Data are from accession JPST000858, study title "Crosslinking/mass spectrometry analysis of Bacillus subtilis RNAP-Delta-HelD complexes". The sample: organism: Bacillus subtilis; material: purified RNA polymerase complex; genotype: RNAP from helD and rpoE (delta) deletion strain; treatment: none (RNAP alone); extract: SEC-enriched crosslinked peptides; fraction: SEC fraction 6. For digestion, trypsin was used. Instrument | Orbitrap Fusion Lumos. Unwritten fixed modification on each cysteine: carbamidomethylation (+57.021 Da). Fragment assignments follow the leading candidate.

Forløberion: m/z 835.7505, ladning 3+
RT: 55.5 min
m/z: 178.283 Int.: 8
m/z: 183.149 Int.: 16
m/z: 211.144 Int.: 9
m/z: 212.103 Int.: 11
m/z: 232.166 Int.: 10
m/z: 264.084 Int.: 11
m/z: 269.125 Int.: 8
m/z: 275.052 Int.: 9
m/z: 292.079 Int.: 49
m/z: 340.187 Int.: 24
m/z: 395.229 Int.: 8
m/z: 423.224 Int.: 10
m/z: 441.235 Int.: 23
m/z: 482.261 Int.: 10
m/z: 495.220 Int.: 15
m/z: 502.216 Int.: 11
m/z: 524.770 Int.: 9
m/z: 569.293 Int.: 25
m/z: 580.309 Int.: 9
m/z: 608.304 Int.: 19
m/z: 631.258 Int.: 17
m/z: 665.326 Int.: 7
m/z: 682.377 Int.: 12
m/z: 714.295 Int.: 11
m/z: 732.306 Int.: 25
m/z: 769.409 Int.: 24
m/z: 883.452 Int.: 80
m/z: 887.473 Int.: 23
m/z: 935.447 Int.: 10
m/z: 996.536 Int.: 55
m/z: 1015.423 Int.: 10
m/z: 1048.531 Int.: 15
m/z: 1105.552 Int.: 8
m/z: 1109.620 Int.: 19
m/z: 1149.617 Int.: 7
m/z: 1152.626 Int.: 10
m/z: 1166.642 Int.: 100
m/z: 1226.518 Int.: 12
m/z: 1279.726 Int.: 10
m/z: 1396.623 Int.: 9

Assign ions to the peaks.
183.15 [int(PI-CO)], 211.14 [int(PI)], 212.10 [int(PN)], 264.08 [a2], 269.13 [int(GPN)], 292.08 [b2], 340.19 [int(PIE)], 441.24 [int(PIET)], 482.26 [y4], 495.22 [int(PEGPN)], 502.22 [b4], 569.29 [y5], 608.30 [int(PEGPNI)], 631.26 [b5], 682.38 [y6], 714.30 [b6-H2O], 732.31 [b6], 769.41 [y7], 883.45 [y8], 887.47 [y17++], 996.54 [y9], 1015.42 [b9], 1109.62 [y10], 1149.62 [y11-NH3], 1166.64 [y11], 1226.52 [b11], 1279.73 [y12], 1396.62 [b13]

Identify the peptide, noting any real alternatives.
MCPIETPEGPNIGLINSLSTYAK - 99%